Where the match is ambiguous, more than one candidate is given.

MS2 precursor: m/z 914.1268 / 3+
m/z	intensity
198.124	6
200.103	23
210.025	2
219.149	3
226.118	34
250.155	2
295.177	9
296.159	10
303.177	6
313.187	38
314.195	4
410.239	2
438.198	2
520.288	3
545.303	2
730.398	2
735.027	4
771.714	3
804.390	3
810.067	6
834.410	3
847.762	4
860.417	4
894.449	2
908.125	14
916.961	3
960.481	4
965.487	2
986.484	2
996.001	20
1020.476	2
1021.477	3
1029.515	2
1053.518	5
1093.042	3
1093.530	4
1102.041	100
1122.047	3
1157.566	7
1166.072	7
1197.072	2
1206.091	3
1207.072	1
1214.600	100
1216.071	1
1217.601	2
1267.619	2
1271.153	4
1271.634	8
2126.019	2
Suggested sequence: QALPQPDASLSQQAYRAPGSELEQR [very high, 99%]
Elemental formula: C116H186N36O41; Backbone bonds with an ion: 12 of 24; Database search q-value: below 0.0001; Species: Pseudomonas aeruginosa; Residues the ladder does not order: Q1-A2, S11-R16, A17-E21, L22-E23, Q24-R25
Peak identities:
198.124	6	int. PQ-CO
200.103	23	b2
210.025	2	n/a
219.149	3	n/a
226.118	34	int. PQ
250.155	2	n/a
295.177	9	b3-H2O
296.159	10	b3-NH3
303.177	6	y2
313.187	38	b3
314.195	4	n/a
410.239	2	b4
438.198	2	int. PQPD
520.288	3	b5-H2O
545.303	2	y4
730.398	2	n/a
735.027	4	n/a
771.714	3	n/a
804.390	3	b8-NH3
810.067	6	y22^3+
834.410	3	n/a
847.762	4	y23^3+
860.417	4	y15^2+
894.449	2	n/a
908.125	14	precursor-H2O^3+
916.961	3	y16^2+
960.481	4	y17^2+
965.487	2	n/a
986.484	2	y9
996.001	20	y18^2+
1020.476	2	n/a
1021.477	3	n/a
1029.515	2	n/a
1053.518	5	y19^2+
1093.042	3	y20-H2O^2+
1093.530	4	y20-NH3^2+
1102.041	100	y20^2+
1122.047	3	n/a
1157.566	7	y21-NH3^2+
1166.072	7	y21^2+
1197.072	2	n/a
1206.091	3	y22-NH3^2+
1207.072	1	n/a
1214.600	100	y22^2+
1216.071	1	n/a
1217.601	2	n/a
1267.619	2	n/a
1271.153	4	n/a
1271.634	8	n/a
2126.019	2	n/a

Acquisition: This one is from Pseudomonas aeruginosa PAO1. The sample: strain: PAO1; material: cell lysate; medium: iron-starvation medium. Cleavage enzyme: trypsin. Instrument for these spectra: Q Exactive.